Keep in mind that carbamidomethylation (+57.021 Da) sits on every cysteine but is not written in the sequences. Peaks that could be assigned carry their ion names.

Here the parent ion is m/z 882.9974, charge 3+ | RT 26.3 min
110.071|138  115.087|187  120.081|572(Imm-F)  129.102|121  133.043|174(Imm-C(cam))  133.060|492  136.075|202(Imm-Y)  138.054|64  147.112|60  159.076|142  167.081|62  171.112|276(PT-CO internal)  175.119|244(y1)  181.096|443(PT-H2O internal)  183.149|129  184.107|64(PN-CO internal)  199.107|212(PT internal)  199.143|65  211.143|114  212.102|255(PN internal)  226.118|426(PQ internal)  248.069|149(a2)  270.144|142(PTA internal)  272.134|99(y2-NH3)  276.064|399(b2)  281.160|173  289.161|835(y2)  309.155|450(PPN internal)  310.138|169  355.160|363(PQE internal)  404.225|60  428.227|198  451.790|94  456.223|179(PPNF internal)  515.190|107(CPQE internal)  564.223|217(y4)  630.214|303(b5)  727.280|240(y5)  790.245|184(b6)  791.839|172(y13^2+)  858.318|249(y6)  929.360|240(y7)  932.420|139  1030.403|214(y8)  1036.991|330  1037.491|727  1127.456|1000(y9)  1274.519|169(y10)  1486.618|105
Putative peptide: DCPQECDCPPNFPTAMYCDNR (0.99)
Modifications: only the fixed ones; Elemental formula: C106H155N31O39S5; Share of listed intensity explained: 71%; Residues the ladder does not order: D1-C2, P3-E5, D7-C8, P9-N11, C18-D19

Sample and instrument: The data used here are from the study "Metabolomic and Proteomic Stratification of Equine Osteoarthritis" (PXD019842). Sample origin: Equus caballus. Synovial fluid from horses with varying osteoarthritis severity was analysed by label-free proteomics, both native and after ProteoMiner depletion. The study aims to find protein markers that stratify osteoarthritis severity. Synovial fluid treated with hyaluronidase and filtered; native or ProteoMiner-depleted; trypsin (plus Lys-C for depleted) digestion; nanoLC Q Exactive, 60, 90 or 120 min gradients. The sample: material: synovial fluid; extract: ProteoMiner depleted. Proteolytic enzyme: trypsin. Acquired on Q Exactive.